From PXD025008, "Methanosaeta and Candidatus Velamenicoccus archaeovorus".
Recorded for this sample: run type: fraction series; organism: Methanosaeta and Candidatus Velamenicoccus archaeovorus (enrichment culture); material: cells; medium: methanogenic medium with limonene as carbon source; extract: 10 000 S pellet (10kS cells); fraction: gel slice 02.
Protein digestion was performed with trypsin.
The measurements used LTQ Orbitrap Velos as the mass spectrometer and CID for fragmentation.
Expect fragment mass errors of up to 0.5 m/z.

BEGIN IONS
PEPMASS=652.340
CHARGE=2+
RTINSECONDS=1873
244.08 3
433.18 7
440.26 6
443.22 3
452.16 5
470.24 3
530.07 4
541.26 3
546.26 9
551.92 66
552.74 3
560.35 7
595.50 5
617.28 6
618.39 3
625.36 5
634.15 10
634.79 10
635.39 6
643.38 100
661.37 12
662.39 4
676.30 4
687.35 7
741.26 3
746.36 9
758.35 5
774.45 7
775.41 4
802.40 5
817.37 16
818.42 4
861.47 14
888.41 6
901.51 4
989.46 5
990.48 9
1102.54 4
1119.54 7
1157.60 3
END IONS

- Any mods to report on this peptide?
  No, none.

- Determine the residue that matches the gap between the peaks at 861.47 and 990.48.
  They sit 129.01 apart, and that matches glutamate (E) (residue mass 129.04).

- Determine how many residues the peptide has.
  13 residues in total.

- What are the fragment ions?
  b4 (443.22); y6 (546.26); y11++ (560.35); b6-H2O (625.36); p-H2O++ (643.38); y7 (661.37); y7 isotope (662.39); b7 (758.35); y8 (774.45); y8 isotope (775.41); a8 (817.37); y9 (861.47); y10 (990.48); y11-NH3 (1102.54); y11 (1119.54); b12 (1157.60)

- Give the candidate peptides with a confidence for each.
  LAEESIDSGAAIK (99%)

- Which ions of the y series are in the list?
  y6, y7, y8, y9, y10 and y11.

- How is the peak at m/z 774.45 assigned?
  m/z: 774.45 | Ion: y8 | Description: the last 8 residues (IDSGAAIK), charge 1+

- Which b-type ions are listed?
  b4, b7 and b12.

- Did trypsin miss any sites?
  Missed cleavages: none.